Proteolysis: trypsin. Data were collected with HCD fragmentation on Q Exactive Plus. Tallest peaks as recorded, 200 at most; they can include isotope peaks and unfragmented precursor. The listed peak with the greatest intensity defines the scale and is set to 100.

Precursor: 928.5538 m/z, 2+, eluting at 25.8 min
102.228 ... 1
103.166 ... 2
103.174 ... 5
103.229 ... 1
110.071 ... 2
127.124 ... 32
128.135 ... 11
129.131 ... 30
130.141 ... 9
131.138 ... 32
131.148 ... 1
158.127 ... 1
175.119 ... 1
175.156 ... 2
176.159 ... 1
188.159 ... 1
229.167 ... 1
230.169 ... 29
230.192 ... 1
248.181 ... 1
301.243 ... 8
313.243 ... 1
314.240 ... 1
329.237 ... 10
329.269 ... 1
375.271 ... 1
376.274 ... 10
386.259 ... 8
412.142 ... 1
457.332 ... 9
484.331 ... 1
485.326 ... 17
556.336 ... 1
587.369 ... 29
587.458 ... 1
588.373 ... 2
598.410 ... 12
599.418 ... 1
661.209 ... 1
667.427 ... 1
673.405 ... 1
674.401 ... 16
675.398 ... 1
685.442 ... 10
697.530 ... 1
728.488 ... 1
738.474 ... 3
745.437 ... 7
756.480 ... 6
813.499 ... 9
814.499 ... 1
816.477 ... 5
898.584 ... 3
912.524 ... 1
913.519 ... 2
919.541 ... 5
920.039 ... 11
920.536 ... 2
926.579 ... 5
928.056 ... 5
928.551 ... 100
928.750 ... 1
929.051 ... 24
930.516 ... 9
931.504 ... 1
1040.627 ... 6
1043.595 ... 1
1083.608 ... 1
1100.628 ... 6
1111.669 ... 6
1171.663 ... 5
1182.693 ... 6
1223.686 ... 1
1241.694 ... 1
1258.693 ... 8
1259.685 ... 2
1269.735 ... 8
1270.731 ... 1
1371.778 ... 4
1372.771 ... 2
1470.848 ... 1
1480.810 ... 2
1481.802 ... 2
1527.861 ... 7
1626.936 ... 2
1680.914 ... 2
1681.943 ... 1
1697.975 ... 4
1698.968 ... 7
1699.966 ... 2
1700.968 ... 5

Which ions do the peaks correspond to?
376.274 = y1; 587.369 = y3; 674.401 = y4; 745.437 = y5; 816.477 = y6; 930.516 = y7; 1043.595 = y8; 1100.628 = y9; 1171.663 = y10; 1258.693 = y11; 1371.778 = y12; 1470.848 = y13; 1527.861 = y14; 329.237 = b1; 386.259 = b2; 485.326 = b3; 598.410 = b4; 685.442 = b5; 756.480 = b6; 813.499 = b7; 926.579 = b8; 1040.627 = b9; 1111.669 = b10; 1182.693 = b11; 1269.735 = b12; 1480.810 = b14; 1083.608 = y9-NH3; 667.427 = b5-H2O; 738.474 = b6-H2O; 301.243 = a1; 457.332 = a3; 728.488 = a6; 898.584 = a8; 919.541 = parent-H2O²⁺; 920.039 = parent-NH3²⁺; 928.551 = parent²⁺; 230.169 = cleaved tag; 127.124 = tag reporter; 128.135 = tag reporter; 129.131 = tag reporter; 130.141 = tag reporter; 131.138 = tag reporter; 131.148 = tag reporter; 588.373 = y3 isotope; 599.418 = b4 isotope; 814.499 = b7 isotope; 920.536 = parent-NH3²⁺ isotope; 929.051 = parent²⁺ isotope; 1259.685 = y11 isotope; 1270.731 = b12 isotope; 1372.771 = y12 isotope; 1481.802 = b14 isotope

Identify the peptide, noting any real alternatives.
[TMT6plex]-VGVLSAGINAASPNK[TMT6plex] (prob. 0.99)

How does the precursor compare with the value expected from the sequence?
Theory gives m/z 928.5539; the error is then -0.1 ppm.